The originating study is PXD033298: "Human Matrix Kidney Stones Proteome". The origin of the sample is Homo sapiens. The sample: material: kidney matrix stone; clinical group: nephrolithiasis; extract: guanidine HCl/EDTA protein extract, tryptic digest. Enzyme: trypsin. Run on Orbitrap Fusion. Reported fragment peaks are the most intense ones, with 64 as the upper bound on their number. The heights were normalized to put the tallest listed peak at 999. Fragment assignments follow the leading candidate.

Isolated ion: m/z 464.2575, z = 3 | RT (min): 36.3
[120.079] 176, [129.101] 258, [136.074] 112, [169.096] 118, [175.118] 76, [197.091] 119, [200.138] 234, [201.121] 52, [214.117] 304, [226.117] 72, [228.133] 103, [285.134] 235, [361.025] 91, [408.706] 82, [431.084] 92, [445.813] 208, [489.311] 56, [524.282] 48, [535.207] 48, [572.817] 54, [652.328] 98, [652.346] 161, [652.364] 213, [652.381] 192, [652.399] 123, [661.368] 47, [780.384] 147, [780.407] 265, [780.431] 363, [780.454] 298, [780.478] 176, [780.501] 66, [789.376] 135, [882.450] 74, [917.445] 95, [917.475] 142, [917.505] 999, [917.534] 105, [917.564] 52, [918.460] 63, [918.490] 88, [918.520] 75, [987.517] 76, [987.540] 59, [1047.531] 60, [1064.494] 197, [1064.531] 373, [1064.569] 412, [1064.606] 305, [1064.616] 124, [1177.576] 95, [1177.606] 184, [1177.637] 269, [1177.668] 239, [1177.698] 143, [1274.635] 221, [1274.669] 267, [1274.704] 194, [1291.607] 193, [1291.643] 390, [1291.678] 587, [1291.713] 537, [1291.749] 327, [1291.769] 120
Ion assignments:
| m/z | ion |
|---|---|
| 120.079 | imm. F |
| 129.101 | y1-H2O |
| 136.074 | imm. Y |
| 197.091 | b2-NH3 |
| 214.117 | b2 |
| 489.311 | y4 |
| 652.381 | y5 |
| 780.431 | y6 |
| 917.505 | y7 |
| 1047.531 | y8-NH3 |
| 1064.569 | y8 |
| 1177.637 | y9 |
| 1274.669 | y10-NH3 |
| 1291.678 | y10 |
Call: VNIFHQYSVRK, 0.99
Mass error: -0.8 ppm | Intensity explained: 35% | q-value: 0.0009 | Protein: Protein S100-A12 (S100A12, P80511) | Location: 12-22 | Taxon: Homo sapiens | Neutral mass: 1389.751 Da | Termini: one end was not made by the enzyme